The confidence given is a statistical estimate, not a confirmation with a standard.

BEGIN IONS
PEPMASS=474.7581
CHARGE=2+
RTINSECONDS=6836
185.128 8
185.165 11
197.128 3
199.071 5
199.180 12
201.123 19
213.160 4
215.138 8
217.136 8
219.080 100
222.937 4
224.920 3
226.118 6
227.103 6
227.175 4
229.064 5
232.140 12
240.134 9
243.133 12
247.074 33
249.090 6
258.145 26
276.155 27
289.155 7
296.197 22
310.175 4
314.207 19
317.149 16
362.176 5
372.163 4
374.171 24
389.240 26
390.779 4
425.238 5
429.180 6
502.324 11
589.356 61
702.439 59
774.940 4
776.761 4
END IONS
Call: DMISIIEK
Match confidence: 99%
Elemental formula: C41H73N9O14S
Bond coverage: 5 of 7
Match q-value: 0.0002
Protein: Bifunctional NAD(P)H-hydrate repair enzyme (nnrE, Q8KD16)
Location: 324-331
Organism: Chlorobaculum tepidum
Measured neutral mass: 947.502 Da
Marked peaks: internal II-CO 199.180; internal IS 201.123; internal IE-CO 215.138; a2 219.080; internal II 227.175; b2-H2O 229.064; internal IE 243.133; b2 247.074; y2-H2O 258.145; y2 276.155; internal ISI-H2O 296.197; internal ISI 314.207; y3 389.240; b4-H2O 429.180; y4 502.324; y5 589.356; y6 702.439

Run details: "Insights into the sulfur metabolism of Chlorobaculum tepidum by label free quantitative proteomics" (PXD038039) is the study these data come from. The sample was sourced from Chlorobaculum tepidum TLS. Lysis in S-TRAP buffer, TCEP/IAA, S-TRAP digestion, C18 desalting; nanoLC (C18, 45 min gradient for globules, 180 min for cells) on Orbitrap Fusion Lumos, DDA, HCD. Experimental condition: material: whole cell lysate; time: 40 hours post incubation. The peptides come from proteins digested with trypsin. Fragmented by HCD.